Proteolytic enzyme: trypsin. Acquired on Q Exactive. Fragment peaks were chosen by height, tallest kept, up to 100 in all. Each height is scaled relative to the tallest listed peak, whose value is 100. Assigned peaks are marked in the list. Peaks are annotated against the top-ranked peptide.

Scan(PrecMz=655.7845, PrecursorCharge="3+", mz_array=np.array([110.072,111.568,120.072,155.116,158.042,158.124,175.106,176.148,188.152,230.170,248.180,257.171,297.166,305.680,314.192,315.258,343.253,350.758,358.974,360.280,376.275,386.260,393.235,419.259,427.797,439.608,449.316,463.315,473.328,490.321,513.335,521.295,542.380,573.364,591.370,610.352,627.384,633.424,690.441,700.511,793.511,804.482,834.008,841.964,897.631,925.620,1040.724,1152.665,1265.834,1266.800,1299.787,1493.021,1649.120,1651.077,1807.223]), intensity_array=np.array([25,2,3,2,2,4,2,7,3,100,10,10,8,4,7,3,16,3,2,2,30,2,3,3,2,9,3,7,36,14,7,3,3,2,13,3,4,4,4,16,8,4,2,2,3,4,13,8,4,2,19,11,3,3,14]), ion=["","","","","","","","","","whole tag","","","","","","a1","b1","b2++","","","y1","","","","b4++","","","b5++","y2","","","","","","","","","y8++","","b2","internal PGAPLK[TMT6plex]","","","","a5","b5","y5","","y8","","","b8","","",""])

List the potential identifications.
[TMT6plex]-LK[TMT6plex]PGAPLK[TMT6plex]PK[TMT6plex], almost certain, 99%